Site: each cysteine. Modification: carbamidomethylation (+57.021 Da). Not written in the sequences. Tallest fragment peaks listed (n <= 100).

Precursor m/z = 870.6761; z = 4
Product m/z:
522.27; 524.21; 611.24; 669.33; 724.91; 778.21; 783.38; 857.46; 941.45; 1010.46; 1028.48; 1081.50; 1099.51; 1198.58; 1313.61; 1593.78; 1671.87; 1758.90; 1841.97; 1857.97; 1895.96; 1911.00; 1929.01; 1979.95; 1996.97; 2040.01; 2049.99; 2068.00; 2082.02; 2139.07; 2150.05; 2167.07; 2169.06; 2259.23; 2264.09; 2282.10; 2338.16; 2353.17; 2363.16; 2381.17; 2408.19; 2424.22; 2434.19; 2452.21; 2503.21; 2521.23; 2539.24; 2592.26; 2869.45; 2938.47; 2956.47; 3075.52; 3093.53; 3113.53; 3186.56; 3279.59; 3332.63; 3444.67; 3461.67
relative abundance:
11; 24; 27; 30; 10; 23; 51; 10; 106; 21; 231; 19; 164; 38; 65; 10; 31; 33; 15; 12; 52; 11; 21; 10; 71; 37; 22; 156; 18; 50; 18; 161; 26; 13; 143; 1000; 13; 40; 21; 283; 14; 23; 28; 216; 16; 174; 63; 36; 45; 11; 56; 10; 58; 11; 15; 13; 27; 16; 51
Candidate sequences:
1. [Acetyl]-ASGEHSPGSGAARRPLHSAQAVDVASASNFRAFE [90%]
Theoretical neutral mass: 3478.6726 Da; Precursor mass error: +0.8 ppm; Intensity explained: 89%; Bonds covered: 15 of 33; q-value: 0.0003; Residues the ladder does not order: A1-S2, G3-E4, P7-Q20, A27-S28, R31-F33
Annotation:
ion	m/z
y(4)	522.27
y(5)	669.33
y(6)	783.38
y(8)	941.45
y(9)	1028.48
y(10)	1099.51
y(11)	1198.58
y(12)	1313.61
y(28)	2869.45
y(29)	2956.47
y(30)	3093.53
y(32)	3279.59
b(5)	524.21
b(6)	611.24
b(20)	1996.97
b(21)	2068.00
b(22)	2167.07
b(23)	2282.10
b(24)	2381.17
b(25)	2452.21
b(26)	2539.24
b(33)	3332.63
y(9)-H2O	1010.46
y(10)-H2O	1081.50
y(29)-H2O	2938.47
y(30)-H2O	3075.52
b(20)-NH3	1979.95
b(21)-H2O	2049.99
b(22)-NH3	2150.05
b(23)-H2O	2264.09
b(24)-H2O	2363.16
b(25)-H2O	2434.19
b(26)-H2O	2521.23
b(27)-H2O	2592.26
a(21)	2040.01
a(22)	2139.07
a(24)	2353.17
a(25)	2424.22

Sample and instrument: The specimen is from Homo sapiens. Sample details: strain: HEK 293T cells (expression host); material: purified recombinant Sgk3 protein; extract: GluC digest. Digest: Glu-C. The instrument used was Q Exactive. Fragment m/z values are singly charged equivalents where a charge could be assigned, and as recorded otherwise.